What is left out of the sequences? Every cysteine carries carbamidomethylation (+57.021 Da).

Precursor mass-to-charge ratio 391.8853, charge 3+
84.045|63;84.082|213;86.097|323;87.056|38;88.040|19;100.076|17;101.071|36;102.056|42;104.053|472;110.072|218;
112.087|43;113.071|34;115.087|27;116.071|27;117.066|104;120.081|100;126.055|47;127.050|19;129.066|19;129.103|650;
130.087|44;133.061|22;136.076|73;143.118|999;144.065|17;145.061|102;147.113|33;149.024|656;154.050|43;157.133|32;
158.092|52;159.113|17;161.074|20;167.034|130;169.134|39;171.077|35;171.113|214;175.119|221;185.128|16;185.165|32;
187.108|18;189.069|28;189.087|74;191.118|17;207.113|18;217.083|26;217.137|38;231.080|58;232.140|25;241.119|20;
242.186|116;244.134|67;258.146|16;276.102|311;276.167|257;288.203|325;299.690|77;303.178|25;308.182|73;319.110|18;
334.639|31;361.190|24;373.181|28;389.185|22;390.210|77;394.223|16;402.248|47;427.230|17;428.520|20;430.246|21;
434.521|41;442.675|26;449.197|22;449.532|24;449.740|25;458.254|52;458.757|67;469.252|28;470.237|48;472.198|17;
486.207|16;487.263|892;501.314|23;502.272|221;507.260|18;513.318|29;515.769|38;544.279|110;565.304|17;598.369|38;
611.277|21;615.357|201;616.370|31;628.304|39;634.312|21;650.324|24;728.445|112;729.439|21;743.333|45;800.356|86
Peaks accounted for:
| m/z | ion |
|---|---|
| 175.119 | y1 +R |
| 232.140 | y2 +G |
| 303.178 | y3 +A |
| 390.210 | y4 +S |
| 487.263 | y5 +P |
| 244.134 | y5 2+ |
| 615.357 | y6 +K |
| 308.182 | y6 2+ |
| 728.445 | y7 +L |
| 430.246 | y8 2+ +M |
| 458.757 | y9 2+ +G |
| 502.272 | y10 2+ +S |
| 171.113 | b2 +AV |
| 258.146 | b3 +S |
| 158.092 | y1-NH3 |
| 373.181 | y4-NH3 |
| 469.252 | y5-H2O |
| 470.237 | y5-NH3 |
| 427.230 | b9-H2O 2+ |
| 143.118 | a2 |
| 101.071 | int(AG-CO) |
| 117.066 | int(SG-CO) |
| 127.050 | int(SG-H2O) |
| 129.066 | int(AG) |
| 145.061 | int(SG) |
| 159.113 | int(VS-CO) |
| 161.074 | int(GM-CO) |
| 187.108 | int(VS) |
| 189.069 | int(GM) |
| 242.186 | int(LK) |
| 276.102 | int(SGM) |
| 389.185 | int(SGML) |
| 84.082 | immonium K-NH3 |
| 86.097 | immonium L/I |
| 104.053 | immonium M |
| 112.087 | immonium R-NH3 |
Plausible peptides:
* AVSGMLKPSAGR 0.99
Error: +0.4 ppm; Bond coverage: 10 of 11; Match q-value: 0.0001; Protein: Branched-chain amino acid ABC transporter, ATP-binding protein (MXAN_6661, Q1CXU5); Position in protein: 58-69; Organism: Myxococcus xanthus; Residues the ladder does not order: A1-V2

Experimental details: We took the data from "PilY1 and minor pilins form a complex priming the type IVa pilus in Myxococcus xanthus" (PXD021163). Species sampled: Myxococcus xanthus DK 1622. Conditions of this sample: strain: DK1622 derivative. The proteins had been digested by trypsin. Instrument: Q Exactive.